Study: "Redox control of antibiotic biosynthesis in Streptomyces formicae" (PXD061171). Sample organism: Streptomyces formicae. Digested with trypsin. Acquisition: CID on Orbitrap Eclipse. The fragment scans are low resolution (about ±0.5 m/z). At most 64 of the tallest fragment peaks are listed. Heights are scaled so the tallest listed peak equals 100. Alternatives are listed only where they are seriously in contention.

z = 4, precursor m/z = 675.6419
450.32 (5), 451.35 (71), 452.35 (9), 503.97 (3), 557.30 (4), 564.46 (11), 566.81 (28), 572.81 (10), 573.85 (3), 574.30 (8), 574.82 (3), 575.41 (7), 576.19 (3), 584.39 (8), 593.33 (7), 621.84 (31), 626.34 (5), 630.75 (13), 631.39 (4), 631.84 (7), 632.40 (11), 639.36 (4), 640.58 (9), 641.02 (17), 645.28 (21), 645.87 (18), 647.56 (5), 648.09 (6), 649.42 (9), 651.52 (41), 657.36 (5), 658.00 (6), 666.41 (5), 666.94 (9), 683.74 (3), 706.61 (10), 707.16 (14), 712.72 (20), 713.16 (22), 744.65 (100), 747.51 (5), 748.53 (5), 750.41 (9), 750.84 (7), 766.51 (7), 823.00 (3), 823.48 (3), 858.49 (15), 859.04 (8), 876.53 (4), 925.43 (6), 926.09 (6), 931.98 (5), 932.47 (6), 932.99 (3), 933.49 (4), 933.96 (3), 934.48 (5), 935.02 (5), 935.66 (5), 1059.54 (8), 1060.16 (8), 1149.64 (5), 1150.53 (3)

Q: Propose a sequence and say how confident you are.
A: [TMTpro]-K[TMTpro]VAVSYGTETAFADSLK[TMTpro] (99%)

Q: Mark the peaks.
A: 451.35 = y1; 564.46 = y2; 651.52 = y3; 766.51 = y4; 823.00 = b10++; 858.49 = b11++; 748.53 = y4-H2O; 1059.54 = b15-H2O++; 452.35 = y1 isotope

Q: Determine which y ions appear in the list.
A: y1, y2, y3 and y4.

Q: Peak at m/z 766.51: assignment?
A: For m/z 766.51, the assignment is y4: the last 4 residues (DSLK), charge 1+.